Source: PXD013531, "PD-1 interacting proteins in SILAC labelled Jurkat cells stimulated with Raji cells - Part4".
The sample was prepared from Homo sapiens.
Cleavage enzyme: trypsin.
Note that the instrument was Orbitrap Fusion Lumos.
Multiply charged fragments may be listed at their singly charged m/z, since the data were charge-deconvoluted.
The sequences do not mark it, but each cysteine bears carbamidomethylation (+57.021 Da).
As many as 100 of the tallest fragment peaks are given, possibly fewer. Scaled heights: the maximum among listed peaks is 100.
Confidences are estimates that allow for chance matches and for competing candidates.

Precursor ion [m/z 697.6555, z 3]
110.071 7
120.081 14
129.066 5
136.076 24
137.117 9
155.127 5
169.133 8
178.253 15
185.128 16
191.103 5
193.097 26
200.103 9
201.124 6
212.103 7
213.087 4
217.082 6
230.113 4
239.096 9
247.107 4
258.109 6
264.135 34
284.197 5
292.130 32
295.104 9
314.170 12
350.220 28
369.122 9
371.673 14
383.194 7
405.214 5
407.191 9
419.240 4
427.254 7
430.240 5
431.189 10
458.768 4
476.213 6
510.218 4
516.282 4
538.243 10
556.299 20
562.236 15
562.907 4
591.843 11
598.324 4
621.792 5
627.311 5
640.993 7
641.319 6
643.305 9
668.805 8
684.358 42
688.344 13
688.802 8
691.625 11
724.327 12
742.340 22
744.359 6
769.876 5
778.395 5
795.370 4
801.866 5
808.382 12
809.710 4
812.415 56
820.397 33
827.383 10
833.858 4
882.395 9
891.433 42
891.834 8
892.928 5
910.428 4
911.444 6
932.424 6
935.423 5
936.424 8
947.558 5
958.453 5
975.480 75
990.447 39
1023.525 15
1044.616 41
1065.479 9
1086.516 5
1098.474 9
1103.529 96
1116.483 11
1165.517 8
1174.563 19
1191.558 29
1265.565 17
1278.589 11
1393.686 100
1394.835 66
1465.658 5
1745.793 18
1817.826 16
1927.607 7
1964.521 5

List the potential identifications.
QTSGGPVDASSEYQQELER(+10.01)
ID confidence: very high, 99%
Also possible: none in contention

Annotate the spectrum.
y_7	975.480
y_6	812.415
y_5	684.358
y_9	1191.558
imm. Y	136.076
b_8	742.340
y_4	556.299
y_1	185.128
y_2	314.170
b_8-H2O	724.327
y_10	1278.589
b_12	1116.483
b_5	431.189
b_12-H2O	1098.474
b_10-H2O	882.395
y_3	427.254
b_2-H2O	212.103
int. PVDA	383.194
b_7	627.311
y_7-NH3	958.453
y_8-H2O	1086.516
b_9-H2O	795.370
b_2	230.113
b_2-NH3	213.087

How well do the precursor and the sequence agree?
The theoretical m/z is 697.6549, which gives an error of +0.9 ppm.